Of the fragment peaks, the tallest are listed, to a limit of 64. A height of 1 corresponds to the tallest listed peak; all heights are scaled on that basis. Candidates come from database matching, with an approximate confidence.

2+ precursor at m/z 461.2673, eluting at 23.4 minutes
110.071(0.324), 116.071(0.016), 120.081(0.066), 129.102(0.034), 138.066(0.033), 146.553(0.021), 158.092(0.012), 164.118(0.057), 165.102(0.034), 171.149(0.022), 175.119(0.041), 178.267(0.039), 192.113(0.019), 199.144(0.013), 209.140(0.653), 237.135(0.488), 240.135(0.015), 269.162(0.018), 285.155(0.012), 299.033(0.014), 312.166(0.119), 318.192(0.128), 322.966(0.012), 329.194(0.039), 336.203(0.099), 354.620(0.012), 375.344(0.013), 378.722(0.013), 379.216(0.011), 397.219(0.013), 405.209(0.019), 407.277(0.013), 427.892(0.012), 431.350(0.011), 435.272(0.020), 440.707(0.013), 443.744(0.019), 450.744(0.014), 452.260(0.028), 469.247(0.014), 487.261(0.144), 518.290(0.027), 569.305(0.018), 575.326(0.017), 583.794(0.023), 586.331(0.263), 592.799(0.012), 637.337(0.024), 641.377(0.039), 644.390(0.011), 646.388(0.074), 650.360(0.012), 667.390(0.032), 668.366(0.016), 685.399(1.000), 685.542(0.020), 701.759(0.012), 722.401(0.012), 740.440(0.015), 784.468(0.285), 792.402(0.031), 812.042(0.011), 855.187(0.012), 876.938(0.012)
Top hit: HVVVGTPGR (confidence 99%)
Modified residues: none; Formula: C40H68N14O11; Monoisotopic mass: 920.5192 Da; Precursor error: +0.9 ppm; Share of listed intensity explained: 81%; Bond coverage: 6 of 8; Taxon: Homo sapiens; Observed mass: 920.520 Da; Order not shown by the fragments: G5-T6, P7-G8
Annotation:
imm(H) 110.071
y1-NH3 158.092
internal-VV-CO 171.149
y1 175.119
internal-VV 199.144
a2 209.140
b2 237.135
y6-NH3(2+) 285.155
y3-NH3 312.166
b3-H2O 318.192
y3 329.194
b3 336.203
a4 407.277
b4 435.272
parent-H2O(2+) 452.260
y5-H2O 469.247
y5 487.261
y6-NH3 569.305
b6-H2O 575.326
y6 586.331
y7-H2O 667.390
y7 685.399
y8 784.468

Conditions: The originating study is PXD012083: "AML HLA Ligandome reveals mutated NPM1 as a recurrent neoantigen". The sample was obtained from Homo sapiens. Conditions of this sample: clinical group: acute myeloid leukemia; extract: HLA-bound peptides (immunoprecipitation). The peptides went into the measurement without being digested by a protease. Fragmentation = HCD.